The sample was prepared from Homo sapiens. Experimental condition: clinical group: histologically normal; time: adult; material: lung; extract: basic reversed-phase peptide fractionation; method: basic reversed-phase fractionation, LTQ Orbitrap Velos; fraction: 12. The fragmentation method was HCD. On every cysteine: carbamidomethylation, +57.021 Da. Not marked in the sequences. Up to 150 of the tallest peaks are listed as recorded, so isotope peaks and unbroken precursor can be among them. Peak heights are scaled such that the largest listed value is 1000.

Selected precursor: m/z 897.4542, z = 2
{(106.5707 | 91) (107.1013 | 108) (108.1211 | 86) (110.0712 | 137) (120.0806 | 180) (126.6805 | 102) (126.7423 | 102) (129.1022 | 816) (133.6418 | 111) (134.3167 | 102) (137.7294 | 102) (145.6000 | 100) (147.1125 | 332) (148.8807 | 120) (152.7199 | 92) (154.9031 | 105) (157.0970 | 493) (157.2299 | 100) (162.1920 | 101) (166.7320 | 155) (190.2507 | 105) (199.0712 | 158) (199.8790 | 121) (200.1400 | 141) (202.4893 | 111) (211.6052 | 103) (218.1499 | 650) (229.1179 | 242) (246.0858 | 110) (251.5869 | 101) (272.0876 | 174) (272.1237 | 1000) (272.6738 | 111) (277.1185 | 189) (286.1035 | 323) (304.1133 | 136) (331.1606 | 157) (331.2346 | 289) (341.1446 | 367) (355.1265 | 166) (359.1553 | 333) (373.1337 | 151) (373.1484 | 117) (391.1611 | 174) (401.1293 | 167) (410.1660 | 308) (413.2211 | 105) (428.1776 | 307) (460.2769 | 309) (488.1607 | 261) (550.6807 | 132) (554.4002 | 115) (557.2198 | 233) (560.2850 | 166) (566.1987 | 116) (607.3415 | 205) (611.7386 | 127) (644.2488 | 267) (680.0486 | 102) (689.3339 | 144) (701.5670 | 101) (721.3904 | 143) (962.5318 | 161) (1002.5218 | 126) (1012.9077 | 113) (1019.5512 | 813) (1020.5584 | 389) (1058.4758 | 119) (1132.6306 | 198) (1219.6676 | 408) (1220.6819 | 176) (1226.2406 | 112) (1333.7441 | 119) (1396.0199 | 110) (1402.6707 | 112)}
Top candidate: [Carbamyl]-LDSSESIGLQNFEIAK
Assignment confidence: 0.99
Next best: nothing close
Chemical formula: C77H124N20O29; Theoretical neutral mass: 1792.8843 Da; Share of listed intensity explained: 60%; Organism: Homo sapiens; Neutral mass: 1792.894 Da; Order not fixed by the main ion series: S4-E5, L9-Q10
Fragment annotation: 120.0806 F immonium, 129.1022 a1, 147.1125 y1, 157.0970 b1, 200.1400 y2-H2O, 218.1499 y2, 272.1237 b2, 277.1185 int. FE, 286.1035 int. SSE-H2O, 304.1133 int. SSE, 331.1606 a3, 331.2346 y3, 341.1446 b3-H2O, 359.1553 b3, 373.1484 int. NFE-H2O, 391.1611 int. NFE, 428.1776 b4-H2O, 460.2769 y4, 557.2198 b5-H2O, 607.3415 y5, 644.2488 b6-H2O, 721.3904 y6, 962.5318 y8, 1002.5218 y9-NH3, 1019.5512 y9, 1020.5584 y9 13C, 1132.6306 y10, 1219.6676 y11